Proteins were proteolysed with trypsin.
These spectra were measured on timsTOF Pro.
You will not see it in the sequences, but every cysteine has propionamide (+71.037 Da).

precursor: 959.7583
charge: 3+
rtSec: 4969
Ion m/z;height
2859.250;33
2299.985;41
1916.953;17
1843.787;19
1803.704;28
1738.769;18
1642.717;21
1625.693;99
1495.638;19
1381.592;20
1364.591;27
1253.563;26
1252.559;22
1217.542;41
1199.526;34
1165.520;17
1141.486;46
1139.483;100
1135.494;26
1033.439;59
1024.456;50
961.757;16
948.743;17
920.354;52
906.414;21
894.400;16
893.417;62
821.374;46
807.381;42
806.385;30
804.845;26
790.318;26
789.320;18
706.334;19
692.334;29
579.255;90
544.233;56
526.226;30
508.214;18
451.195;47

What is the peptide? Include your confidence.
- EAQNTCAMLTTFNEIDMSNIQEM[+15.9949]R	secure, 99%

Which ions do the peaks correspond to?
y3 = 451.195; b5-18 = 526.226; b5 = 544.233; y4 = 579.255; y5 = 692.334; b7 = 789.320; y6 = 806.385; y7 = 893.417; b8 = 920.354; y8 = 1024.456; b9 = 1033.439; y9 = 1139.483; b11-18 = 1217.542; y10 = 1252.559; y10 iso1 = 1253.563; b12-18 = 1364.591; y11 = 1381.592; y12 = 1495.638; b14 = 1625.693; y13 = 1642.717; b15 = 1738.769

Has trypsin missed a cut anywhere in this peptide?
No missed sites.

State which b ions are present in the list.
b5, b7, b8, b9, b14 and b15.